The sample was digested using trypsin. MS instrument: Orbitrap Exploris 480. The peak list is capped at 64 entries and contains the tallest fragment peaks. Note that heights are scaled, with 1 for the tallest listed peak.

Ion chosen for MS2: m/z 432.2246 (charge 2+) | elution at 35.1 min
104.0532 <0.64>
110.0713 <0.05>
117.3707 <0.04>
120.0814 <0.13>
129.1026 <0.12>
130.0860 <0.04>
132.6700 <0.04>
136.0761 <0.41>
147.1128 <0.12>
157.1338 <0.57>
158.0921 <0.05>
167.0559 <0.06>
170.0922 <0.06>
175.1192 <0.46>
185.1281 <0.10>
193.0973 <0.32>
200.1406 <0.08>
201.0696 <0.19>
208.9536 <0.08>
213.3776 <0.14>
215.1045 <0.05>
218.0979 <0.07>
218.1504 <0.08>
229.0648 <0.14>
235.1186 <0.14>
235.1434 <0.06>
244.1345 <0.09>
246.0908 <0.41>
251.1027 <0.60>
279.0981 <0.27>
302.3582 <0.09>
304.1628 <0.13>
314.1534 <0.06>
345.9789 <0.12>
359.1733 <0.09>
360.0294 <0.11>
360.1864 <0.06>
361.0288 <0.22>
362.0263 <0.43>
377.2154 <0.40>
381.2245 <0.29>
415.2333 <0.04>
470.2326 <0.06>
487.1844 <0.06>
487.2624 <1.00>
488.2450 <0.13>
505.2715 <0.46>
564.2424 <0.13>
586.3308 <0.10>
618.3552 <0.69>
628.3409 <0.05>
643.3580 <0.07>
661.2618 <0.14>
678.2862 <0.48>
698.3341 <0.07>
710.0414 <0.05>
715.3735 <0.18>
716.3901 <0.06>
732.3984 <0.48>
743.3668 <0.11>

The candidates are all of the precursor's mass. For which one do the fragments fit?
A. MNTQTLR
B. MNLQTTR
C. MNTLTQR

Candidate B.

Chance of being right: 0.99
Assigned peaks:
  104.0532 Imm-M
  158.0921 y(1)-NH3
  175.1192 y(1)
  218.0979 a(2)
  229.0648 b(2)-NH3
  244.1345 y(4)-H2O++
  246.0908 b(2)
  359.1733 b(3)
  360.1864 y(3)-NH3
  377.2154 y(3)
  487.2624 y(4)-H2O
  488.2450 y(4)-NH3
  505.2715 y(4)
  618.3552 y(5)
  715.3735 y(6)-NH3
  732.3984 y(6)